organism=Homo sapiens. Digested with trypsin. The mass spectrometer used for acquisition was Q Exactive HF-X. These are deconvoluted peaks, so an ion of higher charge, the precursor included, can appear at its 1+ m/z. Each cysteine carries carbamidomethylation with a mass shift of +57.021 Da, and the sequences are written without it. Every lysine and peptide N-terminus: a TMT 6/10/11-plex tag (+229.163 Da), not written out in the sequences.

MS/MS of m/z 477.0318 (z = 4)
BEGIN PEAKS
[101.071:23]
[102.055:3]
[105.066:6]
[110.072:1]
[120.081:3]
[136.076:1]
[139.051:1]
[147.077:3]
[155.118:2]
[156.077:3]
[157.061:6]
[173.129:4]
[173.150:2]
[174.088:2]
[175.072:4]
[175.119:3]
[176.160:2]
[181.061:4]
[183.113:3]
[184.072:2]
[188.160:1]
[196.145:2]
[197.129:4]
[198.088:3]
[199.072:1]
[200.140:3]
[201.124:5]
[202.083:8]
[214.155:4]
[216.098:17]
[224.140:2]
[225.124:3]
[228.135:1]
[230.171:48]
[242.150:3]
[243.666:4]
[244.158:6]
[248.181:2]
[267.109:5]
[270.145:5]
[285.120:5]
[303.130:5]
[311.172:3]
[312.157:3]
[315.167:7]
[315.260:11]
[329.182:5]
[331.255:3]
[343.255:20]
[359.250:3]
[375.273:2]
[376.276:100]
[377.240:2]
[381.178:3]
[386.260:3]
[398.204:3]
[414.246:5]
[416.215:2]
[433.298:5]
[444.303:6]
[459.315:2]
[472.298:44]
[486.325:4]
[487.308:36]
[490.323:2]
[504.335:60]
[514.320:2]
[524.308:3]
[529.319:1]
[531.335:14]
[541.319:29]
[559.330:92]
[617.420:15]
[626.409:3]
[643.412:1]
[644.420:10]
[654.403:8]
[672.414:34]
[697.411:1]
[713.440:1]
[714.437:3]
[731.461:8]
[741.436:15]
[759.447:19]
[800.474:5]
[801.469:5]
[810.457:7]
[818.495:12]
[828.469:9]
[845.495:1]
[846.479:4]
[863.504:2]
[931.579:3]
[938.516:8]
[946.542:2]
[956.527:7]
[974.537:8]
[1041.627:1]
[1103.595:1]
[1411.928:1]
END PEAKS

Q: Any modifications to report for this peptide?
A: No modifications to list.

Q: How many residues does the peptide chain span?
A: Peptide length = 13 residues.

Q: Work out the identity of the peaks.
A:
- imm Q, 101.071
- imm E, 102.055
- internal SS-CO, 147.077
- internal SS-H2O, 157.061
- internal SL-CO, 173.129
- internal SN-CO, 174.088
- internal SS, 175.072
- internal SL-H2O, 183.113
- internal SN-H2O, 184.072
- internal SQ-H2O, 198.088
- internal NL-CO, 200.140
- internal SL, 201.124
- internal SN, 202.083
- internal QL-CO, 214.155
- internal SQ, 216.098
- internal NL, 228.135
- cleaved tag, 230.171
- internal QL, 242.150
- y2-NH3++, 244.158
- internal SSQ-H2O, 285.120
- internal SSQ, 303.130
- internal SQL-H2O, 311.172
- internal LSN, 315.167
- a1+, 315.260
- internal SQL, 329.182
- b1+, 343.255
- y1-NH3+, 359.250
- y1+, 376.276
- internal LSSQ, 416.215
- a2+, 444.303
- b2+, 472.298
- y2-H2O+, 486.325
- y2-NH3+, 487.308
- y2+, 504.335
- a3+, 531.335
- b3-H2O+, 541.319
- b3+, 559.330
- y3+, 617.420
- a4+, 644.420
- b4-H2O+, 654.403
- b4+, 672.414
- y4-NH3+, 714.437
- y4+, 731.461
- b5-H2O+, 741.436
- b5+, 759.447
- y5-NH3+, 801.469
- y5+, 818.495
- b6-H2O+, 828.469
- b6+, 846.479
- y6+, 931.579
- a7+, 946.542
- b7-H2O+, 956.527
- b7+, 974.537
- y7-H2O+, 1041.627

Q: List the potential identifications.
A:
1. IESLSSQLSNLQK, 0.99

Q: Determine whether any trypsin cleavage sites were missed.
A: No.

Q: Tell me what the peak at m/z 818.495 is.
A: m/z 818.495 is assigned as y5+, that is, the last 5 residues (SNLQK), charge 1+.

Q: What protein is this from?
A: Lamin-B1 (LMNB1, P20700), residues 300 to 312.